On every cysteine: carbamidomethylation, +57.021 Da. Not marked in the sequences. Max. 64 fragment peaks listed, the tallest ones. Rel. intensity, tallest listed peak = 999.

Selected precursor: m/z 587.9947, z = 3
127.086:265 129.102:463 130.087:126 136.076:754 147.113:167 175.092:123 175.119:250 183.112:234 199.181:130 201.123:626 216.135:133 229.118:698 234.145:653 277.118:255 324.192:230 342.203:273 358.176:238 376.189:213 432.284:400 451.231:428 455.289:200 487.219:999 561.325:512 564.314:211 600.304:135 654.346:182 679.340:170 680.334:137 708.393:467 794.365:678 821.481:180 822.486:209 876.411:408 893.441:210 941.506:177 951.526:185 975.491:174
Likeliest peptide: EVLIPPYELFEVVSK
Confidence in the match: firm
Other possibilities: none
Modifications: none
Calculated monoisotopic mass: 1760.9600 Da
Precursor mass error: +1.3 ppm
Bonds covered: 9 of 14
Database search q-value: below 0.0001
From protein: Ecto-ADP-ribosyltransferase 4 (Art4, Q9CRA0)
Observed mass: 1760.962 Da
Assigned peaks:
129.102 y1-H2O
130.087 y1-NH3
136.076 imm(Y)
147.113 y1
201.123 a2
216.135 y2-H2O
229.118 b2
234.145 y2
277.118 int FE
324.192 b3-H2O
342.203 b3
358.176 int PPY
376.189 int FEV
432.284 y4
455.289 b4
487.219 int PPYE
561.325 y5
600.304 int PPYEL
654.346 y11(2+)
708.393 y6
821.481 y7
941.506 b8

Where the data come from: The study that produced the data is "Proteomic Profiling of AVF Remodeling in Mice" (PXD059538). Taxon: Mus musculus. Saline-perfused IVC tissue flash-frozen, lysed in RIPA buffer, homogenized on ice, enzymatically digested; LC-MS/MS on Q Exactive HF. Recorded for this sample: material: inferior vena cava tissue; time: postoperative day 7. Proteins were proteolysed with trypsin. Source instrument: Q Exactive HF.